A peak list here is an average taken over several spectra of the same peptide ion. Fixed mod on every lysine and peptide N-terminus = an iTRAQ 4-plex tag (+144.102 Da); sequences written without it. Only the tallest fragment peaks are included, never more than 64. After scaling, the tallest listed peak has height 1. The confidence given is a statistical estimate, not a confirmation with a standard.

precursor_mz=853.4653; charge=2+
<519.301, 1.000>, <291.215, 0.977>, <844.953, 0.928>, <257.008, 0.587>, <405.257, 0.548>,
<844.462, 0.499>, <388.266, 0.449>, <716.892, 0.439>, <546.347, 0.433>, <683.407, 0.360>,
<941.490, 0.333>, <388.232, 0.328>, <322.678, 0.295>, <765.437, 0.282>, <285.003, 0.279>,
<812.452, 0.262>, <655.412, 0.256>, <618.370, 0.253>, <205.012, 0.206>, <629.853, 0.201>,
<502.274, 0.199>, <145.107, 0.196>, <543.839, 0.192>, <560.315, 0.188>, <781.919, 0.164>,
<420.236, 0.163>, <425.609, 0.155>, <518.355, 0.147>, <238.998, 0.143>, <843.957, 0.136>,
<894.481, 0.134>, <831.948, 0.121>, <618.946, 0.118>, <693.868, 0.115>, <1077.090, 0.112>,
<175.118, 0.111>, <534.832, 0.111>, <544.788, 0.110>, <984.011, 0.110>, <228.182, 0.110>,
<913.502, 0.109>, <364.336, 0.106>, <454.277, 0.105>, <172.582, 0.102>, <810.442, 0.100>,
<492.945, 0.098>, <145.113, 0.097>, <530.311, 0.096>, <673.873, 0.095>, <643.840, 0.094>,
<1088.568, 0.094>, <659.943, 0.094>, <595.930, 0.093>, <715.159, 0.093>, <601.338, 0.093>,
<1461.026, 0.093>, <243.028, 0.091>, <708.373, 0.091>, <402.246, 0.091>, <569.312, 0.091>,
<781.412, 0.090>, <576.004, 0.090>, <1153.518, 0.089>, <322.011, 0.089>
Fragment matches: 291.215 = y1, 405.257 = y2, 519.301 = y3, 618.370 = y4, 765.437 = y5, 894.481 = y6, 716.892 = y9 2+, 546.347 = b2, 683.407 = b3, 812.452 = b4, 941.490 = b5, 1088.568 = b6, 544.788 = b6 2+, 388.232 = y2-NH3, 502.274 = y3-NH3, 601.338 = y4-NH3, 518.355 = a2, 655.412 = a3, 913.502 = a5, 844.462 = prec-H2O 2+, 844.953 = prec-NH3 2+, 145.107 = cleaved tag
Likeliest peptide: EKHEEFVNNK
Est. probability: 99%
Other contenders: none
Mods: only the fixed ones | Calculated monoisotopic mass: 1704.9161 Da | Share of listed intensity explained: 57%

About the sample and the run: The analysed material came from Plasmodium falciparum. Ions fragmented via HCD.